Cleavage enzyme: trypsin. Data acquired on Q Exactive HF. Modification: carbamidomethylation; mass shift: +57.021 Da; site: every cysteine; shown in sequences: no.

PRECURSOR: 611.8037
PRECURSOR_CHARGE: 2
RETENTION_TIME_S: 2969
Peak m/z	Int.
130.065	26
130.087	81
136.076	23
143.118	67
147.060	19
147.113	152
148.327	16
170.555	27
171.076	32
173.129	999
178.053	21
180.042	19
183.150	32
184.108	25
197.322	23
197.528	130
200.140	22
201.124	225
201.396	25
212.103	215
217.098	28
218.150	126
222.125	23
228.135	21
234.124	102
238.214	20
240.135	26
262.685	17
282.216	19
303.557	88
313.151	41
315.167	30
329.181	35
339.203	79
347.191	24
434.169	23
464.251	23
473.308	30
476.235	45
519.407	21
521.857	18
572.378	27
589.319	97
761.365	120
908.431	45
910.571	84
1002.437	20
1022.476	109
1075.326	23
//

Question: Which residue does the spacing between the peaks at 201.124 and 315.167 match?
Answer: Observed difference: 114.043. Matching residue: asparagine (N). Residue mass: 114.043.

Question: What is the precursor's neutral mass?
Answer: Taking the proton mass 1.00728 off the m/z and then multiplying by 2 gives 1221.593 Da.

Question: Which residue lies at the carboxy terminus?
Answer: Lysine (K)

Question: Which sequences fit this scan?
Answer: SINFGDIEEAK (99%)

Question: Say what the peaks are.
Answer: 173.13 [a2], 201.12 [b2], 147.11 [y1], 218.15 [y2], 761.37 [y7], 1022.48 [y9], 589.32 [y5], 130.09 [y1-NH3], 476.24 [y4], 908.43 [y8], 329.18 [y3-H2O], 315.17 [b3], 347.19 [y3], 434.17 [NFGD internal], 200.14 [y2-H2O], 228.14 [IN internal]

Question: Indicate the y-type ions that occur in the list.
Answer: y1, y2, y3, y4, y5, y7, y8 and y9.